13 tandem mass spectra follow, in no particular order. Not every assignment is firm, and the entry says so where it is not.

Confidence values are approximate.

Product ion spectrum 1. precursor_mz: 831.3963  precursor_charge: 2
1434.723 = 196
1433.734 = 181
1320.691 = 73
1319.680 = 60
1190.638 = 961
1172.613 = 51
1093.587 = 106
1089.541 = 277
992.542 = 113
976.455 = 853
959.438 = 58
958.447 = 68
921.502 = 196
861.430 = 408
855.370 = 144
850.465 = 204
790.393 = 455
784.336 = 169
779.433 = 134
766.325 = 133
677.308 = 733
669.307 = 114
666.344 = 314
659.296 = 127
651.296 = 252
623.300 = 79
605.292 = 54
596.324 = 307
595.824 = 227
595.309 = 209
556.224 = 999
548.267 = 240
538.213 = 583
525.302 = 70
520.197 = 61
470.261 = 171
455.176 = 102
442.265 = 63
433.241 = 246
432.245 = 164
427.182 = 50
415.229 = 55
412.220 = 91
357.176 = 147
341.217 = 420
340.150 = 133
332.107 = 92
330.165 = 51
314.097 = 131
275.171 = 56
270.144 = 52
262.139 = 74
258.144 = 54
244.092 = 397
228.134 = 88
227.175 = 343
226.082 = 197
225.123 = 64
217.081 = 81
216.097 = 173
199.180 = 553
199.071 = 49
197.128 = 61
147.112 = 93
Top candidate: QLN[Deamidated]DTLDAIEDGTQK
Confidence: 98%
Order taken from the database: Q1-N3, D4-T5, G12-T13
Interpreted peaks: 147.112 is y1; 199.071 is internal-DT-H2O; 217.081 is internal-DT; 225.123 is b2-NH3; 258.144 is y2-NH3; 275.171 is y2; 314.097 is internal-N[Deamidated]DT-H2O; 330.165 is internal-DTL; 332.107 is internal-N[Deamidated]DT; 340.150 is b3-NH3; 357.176 is b3; 415.229 is y4-H2O; 433.241 is y4; 455.176 is b4-NH3; 548.267 is y5; 556.224 is b5-NH3; 659.296 is y6-H2O; 669.307 is b6-NH3; 677.308 is y6; 784.336 is b7-NH3; 790.393 is y7; 855.370 is b8-NH3; 861.430 is y8; 958.447 is y9-H2O; 959.438 is y9-NH3; 976.455 is y9; 1089.541 is y10

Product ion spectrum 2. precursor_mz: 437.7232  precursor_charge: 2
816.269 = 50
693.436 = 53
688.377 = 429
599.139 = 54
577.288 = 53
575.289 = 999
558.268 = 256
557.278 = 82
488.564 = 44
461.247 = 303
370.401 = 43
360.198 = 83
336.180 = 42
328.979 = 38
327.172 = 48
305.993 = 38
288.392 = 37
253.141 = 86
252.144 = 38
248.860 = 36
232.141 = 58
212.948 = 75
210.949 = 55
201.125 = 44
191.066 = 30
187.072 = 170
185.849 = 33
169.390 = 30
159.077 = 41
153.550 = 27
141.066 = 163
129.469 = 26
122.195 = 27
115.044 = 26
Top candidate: ADINTQGR
Confidence: 99%
Order taken from the database: A1-D2, G7-R8
Interpreted peaks: 159.077 is a2; 187.072 is b2; 232.141 is y2; 336.180 is y6-NH3 2+; 360.198 is y3; 461.247 is y4; 557.278 is y5-H2O; 558.268 is y5-NH3; 575.289 is y5; 688.377 is y6

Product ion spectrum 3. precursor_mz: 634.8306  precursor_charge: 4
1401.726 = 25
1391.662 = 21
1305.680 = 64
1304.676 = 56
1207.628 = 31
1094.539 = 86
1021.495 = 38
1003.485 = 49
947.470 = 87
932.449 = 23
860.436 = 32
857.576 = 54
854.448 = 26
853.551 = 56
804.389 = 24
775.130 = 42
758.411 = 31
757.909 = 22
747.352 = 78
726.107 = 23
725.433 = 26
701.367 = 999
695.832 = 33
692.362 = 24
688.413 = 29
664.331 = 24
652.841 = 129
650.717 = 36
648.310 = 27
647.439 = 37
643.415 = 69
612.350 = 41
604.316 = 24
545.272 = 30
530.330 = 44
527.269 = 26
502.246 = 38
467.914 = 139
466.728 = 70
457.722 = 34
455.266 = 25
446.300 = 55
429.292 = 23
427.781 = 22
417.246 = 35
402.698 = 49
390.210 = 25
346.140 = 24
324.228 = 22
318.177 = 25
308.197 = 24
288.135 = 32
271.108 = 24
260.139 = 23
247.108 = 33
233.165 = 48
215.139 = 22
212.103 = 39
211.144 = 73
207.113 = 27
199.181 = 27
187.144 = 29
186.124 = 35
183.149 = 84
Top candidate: QYASLTGTQALPPLFSLGYHQSR selected as M+1
Confidence: 90%
Order taken from the database: Q1-T6, G7-A10, G18-Y19, Q21-R23
Interpreted peaks: 183.149 is internal-LP-CO; 187.144 is internal-LT-CO; 211.144 is internal-LP; 215.139 is internal-LT; 308.197 is internal-LPP; 346.140 is b3-NH3; 390.210 is y3; 455.266 is internal-PPLF; 467.914 is y12 3+; 527.269 is y4; 545.272 is b5-H2O; 604.316 is y10 2+; 652.841 is y11 2+; 664.331 is b6; 692.362 is y12-H2O 2+; 701.367 is y12 2+; 747.352 is y6; 757.909 is y13 2+; 758.411 is y13 2+ 13C; 804.389 is b8-H2O; 860.436 is y7; 932.449 is b9-H2O; 947.470 is y8; 1003.485 is b10-H2O; 1021.495 is b10; 1094.539 is y9; 1207.628 is y10; 1304.676 is y11; 1305.680 is y11 13C; 1401.726 is y12

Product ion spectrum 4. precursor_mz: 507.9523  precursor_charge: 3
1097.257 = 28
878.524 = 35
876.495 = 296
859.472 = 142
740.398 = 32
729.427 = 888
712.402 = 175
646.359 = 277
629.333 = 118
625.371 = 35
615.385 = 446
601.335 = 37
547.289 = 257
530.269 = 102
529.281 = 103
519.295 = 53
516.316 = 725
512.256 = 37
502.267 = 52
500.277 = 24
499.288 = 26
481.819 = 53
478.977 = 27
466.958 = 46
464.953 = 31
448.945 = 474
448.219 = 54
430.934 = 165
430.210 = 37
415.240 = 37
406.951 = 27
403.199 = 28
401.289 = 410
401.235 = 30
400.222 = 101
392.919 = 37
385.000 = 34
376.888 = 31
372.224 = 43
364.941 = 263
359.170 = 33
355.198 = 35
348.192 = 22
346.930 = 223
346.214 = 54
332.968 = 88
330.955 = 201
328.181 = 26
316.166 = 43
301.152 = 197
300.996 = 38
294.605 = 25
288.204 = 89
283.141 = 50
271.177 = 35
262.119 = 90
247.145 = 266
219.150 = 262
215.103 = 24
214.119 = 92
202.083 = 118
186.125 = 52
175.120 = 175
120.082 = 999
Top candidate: VFVSNVFNVDILR
Confidence: 99%
Order taken from the database: V1-F2, S4-N5
Interpreted peaks: 120.082 is immonium F; 175.120 is y1; 186.125 is internal-NV-CO; 202.083 is internal-SN; 214.119 is internal-NV; 215.103 is internal-VD; 219.150 is a2; 247.145 is b2; 262.119 is internal-FN; 271.177 is y2-NH3; 283.141 is internal-VSN-H2O; 288.204 is y2; 301.152 is internal-VSN; 346.214 is b3; 400.222 is internal-VSNV; 401.289 is y3; 415.240 is b4-H2O; 448.219 is internal-FVSN; 499.288 is y4-NH3; 516.316 is y4; 519.295 is a5; 529.281 is b5-H2O; 530.269 is b5-NH3; 547.289 is b5; 615.385 is y5; 629.333 is b6-NH3; 646.359 is b6; 712.402 is y6-NH3; 729.427 is y6; 859.472 is y7-NH3; 876.495 is y7

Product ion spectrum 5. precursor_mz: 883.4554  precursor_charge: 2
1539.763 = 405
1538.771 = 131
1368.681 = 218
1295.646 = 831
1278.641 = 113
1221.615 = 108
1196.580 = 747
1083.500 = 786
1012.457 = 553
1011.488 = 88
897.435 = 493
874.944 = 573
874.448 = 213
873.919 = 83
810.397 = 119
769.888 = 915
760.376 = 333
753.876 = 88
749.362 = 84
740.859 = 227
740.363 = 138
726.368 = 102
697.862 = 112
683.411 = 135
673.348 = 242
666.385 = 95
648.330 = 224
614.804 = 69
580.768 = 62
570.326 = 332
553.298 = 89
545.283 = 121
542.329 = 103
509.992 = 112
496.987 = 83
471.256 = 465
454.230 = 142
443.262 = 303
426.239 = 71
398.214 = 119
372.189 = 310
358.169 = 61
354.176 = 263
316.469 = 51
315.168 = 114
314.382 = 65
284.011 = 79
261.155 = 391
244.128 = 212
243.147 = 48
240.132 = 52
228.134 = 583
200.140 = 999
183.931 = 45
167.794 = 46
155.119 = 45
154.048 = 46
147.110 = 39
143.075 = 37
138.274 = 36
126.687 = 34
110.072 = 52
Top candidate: NISGVVLADHSGAFHNK
Confidence: 99%
Order taken from the database: N1-I2, G12-A13
Interpreted peaks: 110.072 is immonium H; 147.110 is y1; 200.140 is a2; 228.134 is b2; 243.147 is y2-H2O; 244.128 is y2-NH3; 261.155 is y2; 315.168 is b3; 354.176 is b4-H2O; 372.189 is b4; 398.214 is y3; 443.262 is a5; 454.230 is b5-NH3; 471.256 is b5; 542.329 is a6; 545.283 is y4; 553.298 is b6-NH3; 570.326 is b6; 648.330 is y12 2+; 666.385 is b7-NH3; 673.348 is y6; 683.411 is b7; 697.862 is y13 2+; 726.368 is y14 2+; 760.376 is y7; 769.888 is y15 2+; 810.397 is b16 2+; 874.448 is precursor-H2O 2+; 874.944 is precursor-NH3 2+; 897.435 is y8; 1012.457 is y9; 1083.500 is y10; 1196.580 is y11; 1221.615 is b13; 1278.641 is y12-NH3; 1295.646 is y12; 1368.681 is b14; 1538.771 is y15

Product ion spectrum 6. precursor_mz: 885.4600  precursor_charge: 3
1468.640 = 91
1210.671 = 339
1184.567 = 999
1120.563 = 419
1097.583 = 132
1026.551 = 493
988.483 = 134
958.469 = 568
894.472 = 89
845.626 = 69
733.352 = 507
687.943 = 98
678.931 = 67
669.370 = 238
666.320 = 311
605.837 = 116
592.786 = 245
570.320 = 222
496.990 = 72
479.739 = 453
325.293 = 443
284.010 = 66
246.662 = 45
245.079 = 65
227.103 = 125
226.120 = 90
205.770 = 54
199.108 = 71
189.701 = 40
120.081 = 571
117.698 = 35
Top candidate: IGAQLSVLEDLALFPEPQPVENM[Oxidation]K
Confidence: 90%
Order taken from the database: I1-D10, L11-A12, P15-E16, P17-Q18, P19-K24
Interpreted peaks: 120.081 is immonium F; 199.108 is internal-PE-CO; 226.120 is internal-PQ; 227.103 is internal-PE; 245.079 is internal-ED; 479.739 is y8 2+; 592.786 is y10 2+; 666.320 is y11 2+; 733.352 is y6; 894.472 is y8-CH4SO; 958.469 is y8; 1026.551 is b10; 1120.563 is y10-CH4SO; 1184.567 is y10; 1210.671 is b12

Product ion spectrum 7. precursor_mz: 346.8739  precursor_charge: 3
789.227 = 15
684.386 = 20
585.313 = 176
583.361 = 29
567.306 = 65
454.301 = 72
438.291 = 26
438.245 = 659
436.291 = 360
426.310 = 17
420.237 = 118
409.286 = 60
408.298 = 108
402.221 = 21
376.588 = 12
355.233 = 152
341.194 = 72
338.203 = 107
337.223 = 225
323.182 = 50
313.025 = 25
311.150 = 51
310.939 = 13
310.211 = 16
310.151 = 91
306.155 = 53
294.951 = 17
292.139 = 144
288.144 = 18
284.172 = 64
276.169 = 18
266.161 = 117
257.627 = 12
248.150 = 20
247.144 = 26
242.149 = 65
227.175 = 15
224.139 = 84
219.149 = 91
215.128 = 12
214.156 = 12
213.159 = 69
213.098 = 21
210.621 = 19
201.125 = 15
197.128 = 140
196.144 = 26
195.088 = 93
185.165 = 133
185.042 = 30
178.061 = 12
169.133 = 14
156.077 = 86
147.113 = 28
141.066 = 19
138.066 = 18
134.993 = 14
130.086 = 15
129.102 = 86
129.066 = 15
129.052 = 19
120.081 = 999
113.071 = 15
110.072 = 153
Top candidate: QLLVFPGHK
Confidence: 99%
Order taken from the database: Q1-L2
Interpreted peaks: 110.072 is immonium H; 120.081 is immonium F; 129.102 is y1-H2O; 130.086 is y1-NH3; 147.113 is y1; 185.165 is internal-LV-CO; 195.088 is internal-GH; 213.159 is internal-LV; 214.156 is a2; 219.149 is internal-VF-CO; 224.139 is b2-H2O; 227.175 is internal-LL; 242.149 is b2; 247.144 is internal-VF; 266.161 is y2-H2O; 284.172 is y2; 292.139 is internal-PGH; 323.182 is y3-H2O; 337.223 is b3-H2O; 338.203 is b3-NH3; 341.194 is y3; 355.233 is b3; 420.237 is y4-H2O; 436.291 is b4-H2O; 438.245 is y4; 454.301 is b4; 583.361 is b5-H2O; 585.313 is y5; 684.386 is y6

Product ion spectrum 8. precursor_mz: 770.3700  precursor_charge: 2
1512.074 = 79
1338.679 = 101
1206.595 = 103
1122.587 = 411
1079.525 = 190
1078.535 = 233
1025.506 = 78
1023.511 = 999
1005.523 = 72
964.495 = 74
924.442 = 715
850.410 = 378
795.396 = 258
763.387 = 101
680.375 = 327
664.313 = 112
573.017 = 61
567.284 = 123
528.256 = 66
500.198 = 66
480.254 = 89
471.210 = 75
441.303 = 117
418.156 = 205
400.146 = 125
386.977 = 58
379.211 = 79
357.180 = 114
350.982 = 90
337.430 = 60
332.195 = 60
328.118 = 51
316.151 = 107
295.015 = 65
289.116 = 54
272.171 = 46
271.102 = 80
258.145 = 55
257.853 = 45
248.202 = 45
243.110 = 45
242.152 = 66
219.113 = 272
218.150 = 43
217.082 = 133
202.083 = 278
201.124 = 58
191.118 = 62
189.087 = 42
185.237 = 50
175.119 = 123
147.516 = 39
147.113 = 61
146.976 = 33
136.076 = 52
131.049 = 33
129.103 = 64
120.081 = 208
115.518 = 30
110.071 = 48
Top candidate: SNSEVVEDISTGFR
Confidence: 99%
Order taken from the database: S1-N2, G12-F13
Interpreted peaks: 120.081 is immonium F; 175.119 is y1; 189.087 is internal-ST; 201.124 is internal-IS; 202.083 is b2; 217.082 is internal-SE; 271.102 is b3-H2O; 289.116 is b3; 316.151 is internal-SEV; 379.211 is y3; 400.146 is b4-H2O; 418.156 is b4; 480.254 is y4; 500.198 is b5-NH3; 567.284 is y5; 680.375 is y6; 795.396 is y7; 924.442 is y8; 1023.511 is y9; 1122.587 is y10; 1338.679 is y12

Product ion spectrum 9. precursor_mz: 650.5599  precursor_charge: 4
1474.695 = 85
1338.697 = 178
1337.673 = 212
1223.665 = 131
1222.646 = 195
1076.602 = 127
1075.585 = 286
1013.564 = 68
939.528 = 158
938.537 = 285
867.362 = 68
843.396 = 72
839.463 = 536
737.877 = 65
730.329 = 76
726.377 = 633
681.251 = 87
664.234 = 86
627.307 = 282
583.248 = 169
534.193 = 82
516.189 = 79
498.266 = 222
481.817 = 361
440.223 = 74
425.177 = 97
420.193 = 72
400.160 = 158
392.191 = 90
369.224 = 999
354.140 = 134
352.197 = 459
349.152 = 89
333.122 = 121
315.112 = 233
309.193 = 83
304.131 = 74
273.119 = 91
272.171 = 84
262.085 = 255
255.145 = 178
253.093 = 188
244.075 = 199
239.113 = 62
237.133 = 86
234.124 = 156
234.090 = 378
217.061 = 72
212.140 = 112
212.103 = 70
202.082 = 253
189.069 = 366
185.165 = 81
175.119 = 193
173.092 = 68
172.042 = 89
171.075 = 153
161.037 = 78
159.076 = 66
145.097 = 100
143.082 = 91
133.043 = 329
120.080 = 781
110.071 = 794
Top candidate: C[Carbamidomethyl]TASN[Deamidated]FLGTATHDFHVIVEEPPR
Confidence: 55%
Runners-up: C[Carbamidomethyl]TASNFLGTATHDFHVIVEEPPR selected as M+1 (45%)
The 1 Da shift has two readings: isotope or deamidation.
Interpreted peaks for the first candidate: 110.071 is immonium H; 120.080 is immonium F; 133.043 is a1; 145.097 is internal-TA-CO; 159.076 is internal-AS; 173.092 is internal-TA; 175.119 is y1; 234.090 is a2; 237.133 is internal-HV; 239.113 is internal-TH; 244.075 is b2-H2O; 253.093 is internal-HD; 255.145 is y2-NH3; 262.085 is b2; 272.171 is y2; 315.112 is b3-H2O; 333.122 is b3; 352.197 is y3-NH3; 354.140 is internal-THD; 369.224 is y3; 400.160 is internal-HDF; 425.177 is internal-ATHD; 498.266 is y4; 627.307 is y5; 664.234 is b6-H2O; 726.377 is y6; 737.877 is y12 2+; 839.463 is y7; 938.537 is y8; 1075.585 is y9; 1222.646 is y10; 1337.673 is y11

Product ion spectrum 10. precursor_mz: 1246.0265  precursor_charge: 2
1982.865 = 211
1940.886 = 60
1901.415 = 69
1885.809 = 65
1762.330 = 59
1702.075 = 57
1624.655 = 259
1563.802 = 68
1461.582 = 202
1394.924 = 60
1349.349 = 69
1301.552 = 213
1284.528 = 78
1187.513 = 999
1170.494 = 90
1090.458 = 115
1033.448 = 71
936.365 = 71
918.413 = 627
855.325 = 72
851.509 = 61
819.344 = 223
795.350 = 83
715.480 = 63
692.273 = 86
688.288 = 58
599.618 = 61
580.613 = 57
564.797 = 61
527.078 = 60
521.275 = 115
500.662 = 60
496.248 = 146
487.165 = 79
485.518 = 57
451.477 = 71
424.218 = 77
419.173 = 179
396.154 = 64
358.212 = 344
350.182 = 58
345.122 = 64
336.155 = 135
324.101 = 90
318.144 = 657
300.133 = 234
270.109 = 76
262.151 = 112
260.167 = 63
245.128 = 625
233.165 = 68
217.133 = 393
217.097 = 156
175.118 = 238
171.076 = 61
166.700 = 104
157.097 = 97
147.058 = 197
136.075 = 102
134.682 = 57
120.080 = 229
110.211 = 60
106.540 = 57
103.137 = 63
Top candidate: [Carbamyl]-FSTMPFLYC[Carbamidomethyl]NPGDVC[Carbamidomethyl]YYASR
Confidence: 99%
Order taken from the database: F1-L7, C15-Y16, Y17-A18
Interpreted peaks: 120.080 is immonium F; 136.075 is immonium Y; 175.118 is y1; 245.128 is y2-NH3; 262.151 is y2; 270.109 is internal-PGD; 324.101 is internal-YC[Carbamidomethyl]; 358.212 is internal-PFL; 487.165 is internal-C[Carbamidomethyl]YY; 496.248 is y4; 521.275 is internal-PFLY; 692.273 is internal-PGDVC[Carbamidomethyl]Y; 795.350 is internal-PFLYC[Carbamidomethyl]N; 819.344 is y6; 918.413 is y7; 1033.448 is y8; 1090.458 is y9; 1170.494 is y10-NH3; 1187.513 is y10; 1284.528 is y11-NH3; 1301.552 is y11; 1461.582 is y12; 1624.655 is y13

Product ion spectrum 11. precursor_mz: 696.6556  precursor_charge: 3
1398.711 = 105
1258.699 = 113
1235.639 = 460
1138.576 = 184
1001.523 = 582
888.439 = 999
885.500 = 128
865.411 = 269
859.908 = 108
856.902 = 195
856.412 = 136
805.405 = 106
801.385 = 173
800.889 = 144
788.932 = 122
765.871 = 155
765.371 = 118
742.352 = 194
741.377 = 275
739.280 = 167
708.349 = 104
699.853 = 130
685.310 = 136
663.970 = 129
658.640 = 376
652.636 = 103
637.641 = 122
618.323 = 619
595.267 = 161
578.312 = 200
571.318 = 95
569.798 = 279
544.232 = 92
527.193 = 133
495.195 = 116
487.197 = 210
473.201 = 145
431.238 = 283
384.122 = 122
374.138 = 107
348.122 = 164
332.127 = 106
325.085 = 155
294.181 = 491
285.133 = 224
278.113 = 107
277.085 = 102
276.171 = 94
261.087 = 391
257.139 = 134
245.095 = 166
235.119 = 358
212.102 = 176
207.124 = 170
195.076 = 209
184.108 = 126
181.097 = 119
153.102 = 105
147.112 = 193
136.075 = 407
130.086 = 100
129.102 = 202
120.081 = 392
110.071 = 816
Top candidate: NPM[Oxidation]EAMYPHIFYFHFK
Confidence: 99%
Order taken from the database: none
Interpreted peaks: 110.071 is immonium H; 120.081 is immonium F; 129.102 is y1-H2O; 130.086 is y1-NH3; 136.075 is immonium Y; 147.112 is y1; 184.108 is a2; 195.076 is b2-NH3; 207.124 is internal-PH-CO; 212.102 is b2; 235.119 is internal-PH; 245.095 is internal-PM[Oxidation]; 257.139 is internal-FH-CO; 276.171 is y2-H2O; 277.085 is internal-M[Oxidation]E; 285.133 is internal-FH; 294.181 is y2; 332.127 is internal-EAM; 348.122 is internal-M[Oxidation]EA; 374.138 is internal-PM[Oxidation]E; 431.238 is y3; 569.798 is y8 2+; 578.312 is y4; 595.267 is internal-FYFH; 618.323 is y9 2+; 658.640 is y15 3+; 699.853 is y10 2+; 739.280 is internal-PM[Oxidation]EAMY; 741.377 is y5; 765.371 is y11 2+; 765.871 is y11 2+ 13C; 800.889 is y12 2+; 801.385 is y12 2+ 13C; 805.405 is internal-PHIFYF; 856.412 is y13-H2O 2+; 856.902 is y13-NH3 2+; 865.411 is y13 2+; 888.439 is y6; 1001.523 is y7; 1138.576 is y8; 1235.639 is y9; 1398.711 is y10

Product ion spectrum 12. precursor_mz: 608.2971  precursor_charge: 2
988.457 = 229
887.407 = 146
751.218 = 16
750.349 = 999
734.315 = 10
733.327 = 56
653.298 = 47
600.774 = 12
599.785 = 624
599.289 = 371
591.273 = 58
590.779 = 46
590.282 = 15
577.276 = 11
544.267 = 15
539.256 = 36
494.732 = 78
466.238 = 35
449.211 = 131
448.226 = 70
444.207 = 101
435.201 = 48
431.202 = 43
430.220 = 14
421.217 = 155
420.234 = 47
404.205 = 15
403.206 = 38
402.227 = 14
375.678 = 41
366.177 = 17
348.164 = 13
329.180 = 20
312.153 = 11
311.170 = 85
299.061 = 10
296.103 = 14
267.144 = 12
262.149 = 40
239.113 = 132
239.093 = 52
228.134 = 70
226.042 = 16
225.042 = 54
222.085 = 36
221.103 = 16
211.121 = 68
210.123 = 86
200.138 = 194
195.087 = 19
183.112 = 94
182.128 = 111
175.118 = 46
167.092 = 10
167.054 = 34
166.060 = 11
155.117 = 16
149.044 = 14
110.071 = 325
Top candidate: QVTHPNYNSR
Confidence: 99%
Order taken from the database: Y7-N8
Interpreted peaks: 110.071 is immonium H; 175.118 is y1; 200.138 is a2; 210.123 is b2-H2O; 221.103 is internal-TH-H2O; 228.134 is b2; 239.113 is internal-TH; 262.149 is y2; 311.170 is b3-H2O; 312.153 is b3-NH3; 329.180 is b3; 375.678 is y6 2+; 435.201 is y7-H2O 2+; 444.207 is y7 2+; 448.226 is b4-H2O; 449.211 is b4-NH3; 466.238 is b4; 494.732 is y8 2+; 539.256 is y4; 544.267 is y9 2+; 599.289 is precursor-H2O 2+; 599.785 is precursor-NH3 2+; 653.298 is y5; 733.327 is y6-NH3; 750.349 is y6; 887.407 is y7; 988.457 is y8

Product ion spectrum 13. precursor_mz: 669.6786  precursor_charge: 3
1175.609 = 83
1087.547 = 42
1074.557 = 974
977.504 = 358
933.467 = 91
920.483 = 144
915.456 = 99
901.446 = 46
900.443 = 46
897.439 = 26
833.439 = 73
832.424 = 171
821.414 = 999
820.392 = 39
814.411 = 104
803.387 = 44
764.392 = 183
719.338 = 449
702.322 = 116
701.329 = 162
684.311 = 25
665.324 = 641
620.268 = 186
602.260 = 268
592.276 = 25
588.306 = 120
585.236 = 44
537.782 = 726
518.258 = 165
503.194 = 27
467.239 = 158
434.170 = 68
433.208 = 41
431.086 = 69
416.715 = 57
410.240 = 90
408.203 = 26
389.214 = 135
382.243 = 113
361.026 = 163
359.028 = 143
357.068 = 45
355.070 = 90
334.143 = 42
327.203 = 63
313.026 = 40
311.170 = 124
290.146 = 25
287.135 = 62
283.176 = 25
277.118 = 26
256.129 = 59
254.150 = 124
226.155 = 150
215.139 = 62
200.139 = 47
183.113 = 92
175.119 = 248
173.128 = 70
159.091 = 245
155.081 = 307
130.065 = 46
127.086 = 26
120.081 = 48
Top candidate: TGQM[Oxidation]SVVITPGVGVFEVDR
Confidence: 99%
Order taken from the database: T1-Q3, S5-V6
Interpreted peaks: 120.081 is immonium F; 127.086 is internal-PG-CO; 155.081 is internal-PG; 175.119 is y1; 215.139 is internal-IT; 254.150 is internal-PGV; 256.129 is internal-TPG; 277.118 is internal-FE; 287.135 is b3; 290.146 is y2; 311.170 is internal-PGVG; 334.143 is internal-M[Oxidation]SV; 389.214 is y3; 410.240 is internal-PGVGV; 433.208 is internal-M[Oxidation]SVV; 434.170 is b4; 503.194 is b5-H2O; 518.258 is y4; 537.782 is y10 2+; 588.306 is y11 2+; 592.276 is a6; 602.260 is b6-H2O; 620.268 is b6; 665.324 is y5; 701.329 is b7-H2O; 719.338 is b7; 764.392 is y6; 814.411 is b8-H2O; 821.414 is y7; 832.424 is b8; 915.456 is b9-H2O; 920.483 is y8; 933.467 is b9; 977.504 is y9; 1074.557 is y10; 1087.547 is b11; 1175.609 is y11

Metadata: The sample material stems from Homo sapiens. Enzyme used for proteolysis: trypsin. Peptides were fragmented with HCD.